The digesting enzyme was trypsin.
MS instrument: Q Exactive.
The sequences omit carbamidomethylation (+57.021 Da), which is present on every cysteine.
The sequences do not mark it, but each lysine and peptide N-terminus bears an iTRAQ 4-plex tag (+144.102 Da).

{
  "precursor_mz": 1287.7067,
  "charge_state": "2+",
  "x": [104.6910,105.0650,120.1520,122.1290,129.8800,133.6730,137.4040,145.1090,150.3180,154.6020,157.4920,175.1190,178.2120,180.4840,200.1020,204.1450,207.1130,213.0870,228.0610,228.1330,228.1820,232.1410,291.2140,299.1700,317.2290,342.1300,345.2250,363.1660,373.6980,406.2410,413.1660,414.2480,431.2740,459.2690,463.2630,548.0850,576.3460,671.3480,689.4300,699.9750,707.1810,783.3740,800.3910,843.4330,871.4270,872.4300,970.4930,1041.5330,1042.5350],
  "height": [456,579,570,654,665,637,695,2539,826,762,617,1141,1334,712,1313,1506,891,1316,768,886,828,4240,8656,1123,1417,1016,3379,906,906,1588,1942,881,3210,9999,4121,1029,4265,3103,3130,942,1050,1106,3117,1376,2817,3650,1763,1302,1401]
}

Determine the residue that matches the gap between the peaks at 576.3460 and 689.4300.
It works out to 113.0840, which fits leucine or isoleucine (L/I) (residue mass 113.0841).

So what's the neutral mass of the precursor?
It is 2573.399 Da, since (m/z − 1.00728) × 2 gives that value.

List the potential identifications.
{"SINPDEAVAYGAAVQAAILIGDK": "99%"}

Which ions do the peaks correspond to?
459.2690: b3, 291.2140: y1, 576.3460: y4, 232.1410: b1, 463.2630: y3, 345.2250: b2, 431.2740: a3, 689.4300: y5, 800.3910: b6, 671.3480: b5, 871.4270: b7, 145.1090: tag ion, 413.1660: PDEA internal, 970.4930: b8, 406.2410: y2, 204.1450: a1, 317.2290: a2, 1042.5350: b9 M+1, 843.4330: a7, 213.0870: PD internal, 200.1020: QA internal, 1041.5330: b9, 299.1700: AVQ internal, 342.1300: PDE internal, 363.1660: AYGA internal, 228.1330: IN internal

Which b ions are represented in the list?
b1, b2, b3, b5, b6, b7, b8 and b9.

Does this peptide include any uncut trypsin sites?
The peptide contains none.